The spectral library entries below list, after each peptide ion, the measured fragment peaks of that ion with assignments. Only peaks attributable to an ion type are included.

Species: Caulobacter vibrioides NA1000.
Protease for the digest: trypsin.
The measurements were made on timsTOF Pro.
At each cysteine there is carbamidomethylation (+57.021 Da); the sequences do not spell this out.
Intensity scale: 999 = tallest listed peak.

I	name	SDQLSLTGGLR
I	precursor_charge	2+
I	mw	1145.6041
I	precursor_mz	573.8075
244.094: 31 <int(DQ)>
288.202: 25 <y(2)>
313.113: 32 <b(3)-H2O>
331.124: 260 <b(3)>
400.242: 20 <y(8)-NH3 2+>
402.246: 156 <y(4)>
426.194: 48 <b(4)-H2O>
444.209: 107 <b(4)>
463.773: 41 <y(9)-H2O 2+>
486.261: 21 <y(5)-NH3>
503.244: 24 <a(5)>
503.295: 344 <y(5)>
513.233: 37 <b(5)-H2O>
531.241: 30 <b(5)>
616.376: 328 <y(6)>
626.318: 19 <b(6)-H2O>
685.407: 28 <y(7)-H2O>
703.409: 999 <y(7)>
798.480: 38 <y(8)-H2O>
816.493: 446 <y(8)>
926.537: 84 <y(9)-H2O>
944.560: 49 <y(9)>
Confidence: 99%

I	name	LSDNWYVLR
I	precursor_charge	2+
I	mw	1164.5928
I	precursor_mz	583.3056
288.200: 117 <y(2)>
387.273: 167 <y(3)>
412.177: 165 <b(4)-H2O>
425.734: 187 <y(6) 2+>
550.335: 999 <y(4)>
736.411: 387 <y(5)>
850.457: 367 <y(6)>
965.478: 598 <y(7)>
1052.525: 921 <y(8)>
Confidence: 99%

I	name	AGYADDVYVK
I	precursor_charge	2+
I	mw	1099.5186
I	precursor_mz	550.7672
263.136: 58 <int(VY)>
292.129: 178 <b(3)>
330.128: 97 <int(DDV)>
350.133: 21 <int(YAD)>
396.695: 31 <y(7)-NH3 2+>
409.244: 184 <y(3)>
493.194: 66 <int(DDVY)>
508.313: 167 <y(4)>
541.758: 22 <prec-H2O 2+>
542.259: 23 <prec-H2O 2+ iso1>
623.336: 238 <y(5)>
692.292: 41 <b(7)>
738.364: 539 <y(6)>
809.403: 999 <y(7)>
972.466: 444 <y(8)>
1029.488: 263 <y(9)>
Confidence: 99%

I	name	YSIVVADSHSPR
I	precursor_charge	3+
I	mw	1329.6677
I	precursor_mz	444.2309
251.099: 41 <b(2)>
272.174: 66 <y(2)>
283.149: 189 <y(5)-H2O 2+>
300.192: 160 <int(SIV)>
340.662: 57 <y(6)-H2O 2+>
346.174: 109 <b(3)-H2O>
349.664: 88 <y(6) 2+>
359.206: 149 <y(3)>
385.182: 527 <y(7) 2+>
385.205: 57 <int(VVAD)>
409.180: 51 <int(SHSP)>
496.261: 221 <y(4)>
583.295: 824 <y(5)>
680.304: 147 <y(6)-H2O>
698.318: 367 <y(6)>
751.350: 281 <y(7)-H2O>
769.358: 481 <y(7)>
868.425: 999 <y(8)>
967.493: 358 <y(9)>
Confidence: 99%